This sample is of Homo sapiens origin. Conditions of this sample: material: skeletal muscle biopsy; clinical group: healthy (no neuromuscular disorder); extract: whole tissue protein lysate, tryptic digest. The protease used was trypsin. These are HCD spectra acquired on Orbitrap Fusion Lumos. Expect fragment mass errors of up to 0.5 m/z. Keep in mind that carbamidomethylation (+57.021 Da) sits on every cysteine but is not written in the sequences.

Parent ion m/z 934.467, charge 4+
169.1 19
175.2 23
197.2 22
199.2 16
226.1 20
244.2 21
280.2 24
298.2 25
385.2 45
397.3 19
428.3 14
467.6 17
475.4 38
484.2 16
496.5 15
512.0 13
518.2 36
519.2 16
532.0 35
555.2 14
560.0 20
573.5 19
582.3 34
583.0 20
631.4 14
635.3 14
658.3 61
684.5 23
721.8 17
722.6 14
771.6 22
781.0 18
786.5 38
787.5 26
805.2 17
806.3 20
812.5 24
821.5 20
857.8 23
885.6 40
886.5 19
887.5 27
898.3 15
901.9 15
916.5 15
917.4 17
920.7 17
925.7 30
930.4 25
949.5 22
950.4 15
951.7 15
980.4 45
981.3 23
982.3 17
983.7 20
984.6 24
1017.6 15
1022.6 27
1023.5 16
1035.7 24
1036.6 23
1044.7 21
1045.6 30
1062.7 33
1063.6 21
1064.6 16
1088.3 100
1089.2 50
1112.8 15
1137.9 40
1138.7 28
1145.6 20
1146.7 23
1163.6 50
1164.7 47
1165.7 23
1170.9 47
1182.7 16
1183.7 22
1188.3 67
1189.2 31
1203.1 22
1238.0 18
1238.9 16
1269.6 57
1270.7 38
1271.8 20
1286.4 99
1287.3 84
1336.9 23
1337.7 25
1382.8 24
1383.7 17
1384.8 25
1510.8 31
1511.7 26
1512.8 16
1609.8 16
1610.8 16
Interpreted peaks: y1 +R at 175.2 | y3 +PI at 385.2 | y6 +GSE at 658.3 | y7 +Q at 786.5 | y8 +V at 885.6 | y9 +H at 1022.6 | y9(2+) at 512.0 | y10 +C at 1182.7 | y11 +S at 1269.6 | y12 +L at 1382.8 | y15(2+) +YVQ(+0.98) at 887.5 | y17(2+) +GE at 980.4 | y19(2+) +SE at 1088.3 | y20(2+) +V at 1137.9 | y23(2+) +PVT at 1286.4 | y31(3+) at 1170.9 | b2 +KP at 226.1 | b6 at 684.5 | b7 +Q at 812.5 | b8 +H at 949.5 | b8(2+) at 475.4 | b9 +L at 1062.7 | b9(2+) at 532.0 | b10 +T at 1163.6 | b10(2+) at 582.3 | b17(2+) at 917.4 | b20(2+) +EYV at 1112.8 | b10-H2O at 1145.6 | y11(2+) or y16(3+) at 635.3 | y8+i at 886.5 | b8+i at 950.4 | y9+i at 1023.5 | b9+i at 1063.6 | y11+i at 1270.7 | y12+i at 1383.7
Putative peptide: KPPVFDQHLTPVTVSEGEYVQ(+0.98)LSCHVQGSEPIR - 60%; anything else - 40%
Neutral mass: 3733.839 Da